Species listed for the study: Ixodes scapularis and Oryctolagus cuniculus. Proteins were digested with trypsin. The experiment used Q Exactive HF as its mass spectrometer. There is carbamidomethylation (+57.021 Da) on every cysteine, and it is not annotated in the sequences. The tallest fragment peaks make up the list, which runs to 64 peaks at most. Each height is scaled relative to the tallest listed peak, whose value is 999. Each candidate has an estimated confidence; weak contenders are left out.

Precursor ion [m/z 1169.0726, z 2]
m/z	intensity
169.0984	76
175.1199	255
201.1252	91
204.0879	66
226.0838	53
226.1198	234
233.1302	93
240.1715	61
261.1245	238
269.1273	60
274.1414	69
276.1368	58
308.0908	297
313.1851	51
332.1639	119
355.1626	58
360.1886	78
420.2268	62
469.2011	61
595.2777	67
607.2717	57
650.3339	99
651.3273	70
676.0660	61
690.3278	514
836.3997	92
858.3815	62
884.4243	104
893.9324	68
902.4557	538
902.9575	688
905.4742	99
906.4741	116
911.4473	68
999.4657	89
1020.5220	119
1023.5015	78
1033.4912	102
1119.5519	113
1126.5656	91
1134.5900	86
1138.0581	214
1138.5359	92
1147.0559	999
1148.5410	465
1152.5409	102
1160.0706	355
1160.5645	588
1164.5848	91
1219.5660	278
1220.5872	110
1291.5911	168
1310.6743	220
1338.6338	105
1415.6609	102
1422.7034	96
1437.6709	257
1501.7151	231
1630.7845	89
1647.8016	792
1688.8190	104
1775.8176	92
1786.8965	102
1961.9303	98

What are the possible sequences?
1. TATMERPIFAGYYWSWTTR - 99%

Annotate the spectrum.
175.1199 = y1, 274.1414 = b3, 276.1368 = FAG internal, 360.1886 = y3-NH3, 650.3339 = y5, 690.3278 = b6, 836.3997 = y6, 893.9324 = y14-NH3^2, 902.4557 = y14^2, 902.9575 = y14^2 M+1, 999.4657 = y7, 1023.5015 = y16-H2O^2, 1160.0706 = p-H2O^2, 1160.5645 = p-NH3^2, 1219.5660 = y9, 1338.6338 = b12, 1437.6709 = y11, 1501.7151 = b13, 1630.7845 = y13-NH3, 1647.8016 = y13, 1786.8965 = y14-NH3

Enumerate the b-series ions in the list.
b3, b6, b12 and b13.

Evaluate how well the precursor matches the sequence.
The calculated m/z equals 1169.0597; accordingly, the error equals +11.0 ppm.